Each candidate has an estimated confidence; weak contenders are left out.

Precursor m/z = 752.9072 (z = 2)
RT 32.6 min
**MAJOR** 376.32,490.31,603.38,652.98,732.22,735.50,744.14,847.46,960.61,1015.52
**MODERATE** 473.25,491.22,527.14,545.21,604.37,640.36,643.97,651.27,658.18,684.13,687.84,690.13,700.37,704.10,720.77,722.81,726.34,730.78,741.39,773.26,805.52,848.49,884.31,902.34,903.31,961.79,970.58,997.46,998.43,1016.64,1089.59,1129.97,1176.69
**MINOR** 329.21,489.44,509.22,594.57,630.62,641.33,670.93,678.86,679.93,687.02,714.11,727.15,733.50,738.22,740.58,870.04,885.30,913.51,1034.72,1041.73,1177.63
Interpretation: SLQSELDEINK[+229.1629] 0.99
PTMs: a TMT 6/10/11-plex tag on K11 | Formula: C61[13C]4H110N15[15N]O24 | Precursor error: +1.0 ppm | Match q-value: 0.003 | Protein match: Occludin (OCLN, Q16625) | Measured neutral mass: 1503.800 Da
Matched peaks: {"490.31": "y2", "744.14": "precursor-H2O++", "1015.52": "b9", "847.46": "y5", "603.38": "y3", "732.22": "y4", "960.61": "y6", "652.98": "y9++", "376.32": "y1", "902.34": "b8", "491.22": "y2 isotope", "643.97": "y9-H2O++", "658.18": "b6", "1016.64": "b9 isotope", "997.46": "b9-H2O", "1176.69": "y8", "884.31": "b8-H2O", "961.79": "y6 isotope", "640.36": "b6-H2O", "527.14": "b5-H2O", "545.21": "b5", "473.25": "y2-NH3", "773.26": "b7", "604.37": "y3 isotope", "848.49": "y5 isotope", "1089.59": "y7", "903.31": "b8 isotope", "1177.63": "y8 isotope", "329.21": "b3"}

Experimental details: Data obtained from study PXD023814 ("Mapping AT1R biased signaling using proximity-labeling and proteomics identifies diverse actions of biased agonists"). The sample derives from Homo sapiens. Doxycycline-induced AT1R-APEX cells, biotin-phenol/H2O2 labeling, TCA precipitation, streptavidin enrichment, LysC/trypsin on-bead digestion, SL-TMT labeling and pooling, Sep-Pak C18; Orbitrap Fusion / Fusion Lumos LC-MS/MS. Experimental condition: material: cells (streptavidin-enriched proximity-labeled proteins); genotype: doxycycline-inducible AT1R-APEX overexpression; extract: biotin-streptavidin enrichment; method: TMT multiplexed labeling, Orbitrap. Digested with trypsin. Method used for fragmentation: CID. Expect fragment mass errors of up to 0.5 m/z.